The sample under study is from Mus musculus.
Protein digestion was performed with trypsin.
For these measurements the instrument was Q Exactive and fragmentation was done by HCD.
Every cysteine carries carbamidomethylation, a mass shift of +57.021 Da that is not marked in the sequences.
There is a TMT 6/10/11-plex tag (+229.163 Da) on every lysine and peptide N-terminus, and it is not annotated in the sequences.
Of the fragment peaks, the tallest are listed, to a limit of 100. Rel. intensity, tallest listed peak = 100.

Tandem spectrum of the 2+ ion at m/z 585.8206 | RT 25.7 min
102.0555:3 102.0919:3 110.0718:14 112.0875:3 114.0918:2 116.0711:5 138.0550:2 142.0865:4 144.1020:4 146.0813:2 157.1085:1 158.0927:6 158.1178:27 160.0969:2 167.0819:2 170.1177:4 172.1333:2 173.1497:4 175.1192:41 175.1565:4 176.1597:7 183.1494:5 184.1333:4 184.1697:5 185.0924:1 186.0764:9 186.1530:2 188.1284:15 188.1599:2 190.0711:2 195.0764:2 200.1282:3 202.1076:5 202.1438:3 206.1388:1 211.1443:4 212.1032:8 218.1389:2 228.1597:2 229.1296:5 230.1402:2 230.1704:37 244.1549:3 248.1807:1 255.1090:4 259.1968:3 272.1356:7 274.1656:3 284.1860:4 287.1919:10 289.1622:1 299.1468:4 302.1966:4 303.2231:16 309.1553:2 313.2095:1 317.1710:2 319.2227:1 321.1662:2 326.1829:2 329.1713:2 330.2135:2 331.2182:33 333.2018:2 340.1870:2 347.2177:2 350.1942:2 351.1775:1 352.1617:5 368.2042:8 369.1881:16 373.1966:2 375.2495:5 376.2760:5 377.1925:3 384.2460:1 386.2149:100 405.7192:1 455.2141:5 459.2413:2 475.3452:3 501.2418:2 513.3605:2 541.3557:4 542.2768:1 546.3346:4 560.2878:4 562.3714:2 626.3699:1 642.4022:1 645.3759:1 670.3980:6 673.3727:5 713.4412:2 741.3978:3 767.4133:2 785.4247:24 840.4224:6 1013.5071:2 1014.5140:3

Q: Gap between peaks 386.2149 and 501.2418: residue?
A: gap=115.0269; residue=aspartate (D); residue mass=115.0269

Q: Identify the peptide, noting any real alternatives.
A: TPLEDPNR (0.99)

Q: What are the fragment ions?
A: 102.0555 is imm(E); 112.0875 is imm(R-17); 157.1085 is y1-18; 158.0927 is y1-17; 175.1192 is y1; 183.1494 is int(PL-28); 211.1443 is int(PL); 212.1032 is int(PN); 230.1704 is cleaved tag; 272.1356 is y2-17; 289.1622 is y2; 303.2231 is a1; 331.2182 is b1; 340.1870 is int(PLE); 368.2042 is y3-18; 369.1881 is y3-17; 386.2149 is y3; 455.2141 is int(PLED); 501.2418 is y4; 513.3605 is a3; 541.3557 is b3; 642.4022 is a4; 670.3980 is b4; 767.4133 is b5-18; 785.4247 is b5; 840.4224 is y7

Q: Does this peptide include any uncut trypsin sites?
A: No missed sites.